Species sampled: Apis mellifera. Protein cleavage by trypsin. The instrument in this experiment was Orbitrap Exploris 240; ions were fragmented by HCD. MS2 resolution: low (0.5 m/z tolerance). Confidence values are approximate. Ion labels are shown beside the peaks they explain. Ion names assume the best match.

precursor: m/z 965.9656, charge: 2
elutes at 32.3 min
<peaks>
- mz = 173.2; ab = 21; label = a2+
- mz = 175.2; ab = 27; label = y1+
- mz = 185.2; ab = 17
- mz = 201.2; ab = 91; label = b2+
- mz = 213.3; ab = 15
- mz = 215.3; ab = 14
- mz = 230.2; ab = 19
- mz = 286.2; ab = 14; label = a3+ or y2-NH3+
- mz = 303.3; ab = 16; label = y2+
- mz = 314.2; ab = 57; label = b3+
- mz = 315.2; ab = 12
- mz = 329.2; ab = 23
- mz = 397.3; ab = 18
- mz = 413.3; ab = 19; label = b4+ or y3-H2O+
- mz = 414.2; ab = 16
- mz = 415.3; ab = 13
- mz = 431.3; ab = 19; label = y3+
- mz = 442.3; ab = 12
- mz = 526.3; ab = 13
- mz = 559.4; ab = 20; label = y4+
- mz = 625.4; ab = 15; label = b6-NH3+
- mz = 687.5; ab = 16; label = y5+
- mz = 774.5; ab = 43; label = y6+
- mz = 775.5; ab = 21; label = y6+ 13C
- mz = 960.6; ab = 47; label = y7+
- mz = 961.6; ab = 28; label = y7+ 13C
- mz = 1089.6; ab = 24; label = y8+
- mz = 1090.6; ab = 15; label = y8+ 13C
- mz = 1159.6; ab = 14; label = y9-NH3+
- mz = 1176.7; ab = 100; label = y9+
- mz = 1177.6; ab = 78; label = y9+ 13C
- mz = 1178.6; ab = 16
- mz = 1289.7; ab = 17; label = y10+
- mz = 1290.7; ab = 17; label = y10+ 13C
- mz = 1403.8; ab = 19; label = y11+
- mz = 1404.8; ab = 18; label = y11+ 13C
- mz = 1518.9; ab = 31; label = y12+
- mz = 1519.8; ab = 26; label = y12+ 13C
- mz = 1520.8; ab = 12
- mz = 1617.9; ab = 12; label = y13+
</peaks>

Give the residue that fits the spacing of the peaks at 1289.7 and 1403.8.
The peaks are 114.1 apart, matching asparagine (N) with residue mass 114.0.

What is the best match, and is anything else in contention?
AEIVDNISEWSQQQQR
Confidence in the match: 0.99